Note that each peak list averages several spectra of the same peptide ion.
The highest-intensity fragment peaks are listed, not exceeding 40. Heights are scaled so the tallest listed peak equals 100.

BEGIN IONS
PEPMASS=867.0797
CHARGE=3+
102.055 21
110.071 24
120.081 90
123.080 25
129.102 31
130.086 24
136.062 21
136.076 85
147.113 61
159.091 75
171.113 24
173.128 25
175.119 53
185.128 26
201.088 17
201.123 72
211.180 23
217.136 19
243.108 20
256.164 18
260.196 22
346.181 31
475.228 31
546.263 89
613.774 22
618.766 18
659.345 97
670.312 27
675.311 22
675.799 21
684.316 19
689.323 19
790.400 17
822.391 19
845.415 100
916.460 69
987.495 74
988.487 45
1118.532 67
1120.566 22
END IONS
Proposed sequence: QN(deam)EPEDHFGSLLLMAAWLAENGR
Confidence: good
Could also be: none
Mods: deamidation on N2; Elemental formula: C114H171N31O37S; Theoretical neutral mass: 2598.2173 Da; Share of listed intensity explained: 65%; Cleavages seen: 9 of 22; Taxon: Escherichia coli; Stretches of unproven order: Q1-L13, N21-G22
Assigned peaks: 102.055 [imm(E)]; 110.071 [imm(H)]; 120.081 [imm(F)]; 159.091 [imm(W)]; 173.128 [internal SL-CO]; 175.119 [y1]; 185.128 [internal LA]; 201.088 [internal AE]; 201.123 [internal SL]; 346.181 [y3]; 475.228 [y4]; 546.263 [y5]; 659.345 [y6]; 675.799 [b12-H2O++]; 845.415 [y7]; 916.460 [y8]; 987.495 [y9]; 988.487 [y9 iso1]; 1118.532 [y10]

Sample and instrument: This sample is of Escherichia coli origin. Method used for fragmentation: HCD.